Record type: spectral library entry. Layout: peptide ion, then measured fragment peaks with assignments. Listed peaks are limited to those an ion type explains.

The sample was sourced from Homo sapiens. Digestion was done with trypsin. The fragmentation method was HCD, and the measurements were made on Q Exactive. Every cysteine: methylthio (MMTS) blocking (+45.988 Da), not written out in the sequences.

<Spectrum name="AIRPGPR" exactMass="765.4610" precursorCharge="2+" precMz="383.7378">
<peak_list>
<p mz="70.066" relInt="833" ion="immonium P"/>
<p mz="86.097" relInt="614" ion="immonium L/I"/>
<p mz="112.087" relInt="386" ion="immonium R-NH3"/>
<p mz="155.081" relInt="36" ion="int(PG)"/>
<p mz="157.108" relInt="76" ion="y1-H2O"/>
<p mz="157.133" relInt="1000" ion="a2"/>
<p mz="158.092" relInt="69" ion="y1-NH3"/>
<p mz="175.119" relInt="363" ion="y1"/>
<p mz="185.129" relInt="248" ion="b2"/>
<p mz="213.627" relInt="67" ion="y4 2+"/>
<p mz="255.145" relInt="91" ion="y2-NH3"/>
<p mz="272.171" relInt="32" ion="y2"/>
<p mz="283.164" relInt="74" ion="y5-NH3 2+"/>
<p mz="291.676" relInt="62" ion="y5 2+"/>
<p mz="313.234" relInt="87" ion="a3"/>
<p mz="329.191" relInt="96" ion="y3"/>
<p mz="341.229" relInt="275" ion="b3"/>
<p mz="348.217" relInt="72" ion="y6 2+"/>
<p mz="375.223" relInt="118" ion="precursor-NH3 2+"/>
<p mz="409.221" relInt="146" ion="y4-NH3"/>
<p mz="426.246" relInt="907" ion="y4"/>
<p mz="495.308" relInt="169" ion="b5"/>
<p mz="565.320" relInt="355" ion="y5-NH3"/>
</peak_list>
</Spectrum>
Chance of being right: 0.99

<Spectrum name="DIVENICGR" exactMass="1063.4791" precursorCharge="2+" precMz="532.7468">
<peak_list>
<p mz="84.045" relInt="26" ion="immonium E-H2O"/>
<p mz="86.097" relInt="298" ion="immonium L/I"/>
<p mz="88.040" relInt="48" ion="a1"/>
<p mz="102.055" relInt="37" ion="immonium E"/>
<p mz="112.088" relInt="35" ion="immonium R-NH3"/>
<p mz="158.093" relInt="15" ion="y1-NH3"/>
<p mz="175.119" relInt="53" ion="y1"/>
<p mz="201.123" relInt="1000" ion="a2"/>
<p mz="229.118" relInt="372" ion="b2"/>
<p mz="232.140" relInt="48" ion="y2"/>
<p mz="244.092" relInt="45" ion="int(EN)"/>
<p mz="328.187" relInt="37" ion="b3"/>
<p mz="343.162" relInt="51" ion="int(VEN)"/>
<p mz="364.110" relInt="37" ion="y3-NH3"/>
<p mz="381.137" relInt="96" ion="y3"/>
<p mz="494.220" relInt="65" ion="y4"/>
<p mz="591.239" relInt="25" ion="y5-NH3"/>
<p mz="608.264" relInt="224" ion="y5"/>
<p mz="719.300" relInt="39" ion="y6-H2O"/>
<p mz="720.283" relInt="30" ion="y6-NH3"/>
<p mz="737.306" relInt="257" ion="y6"/>
<p mz="836.375" relInt="240" ion="y7"/>
</peak_list>
</Spectrum>
Chance of being right: 0.99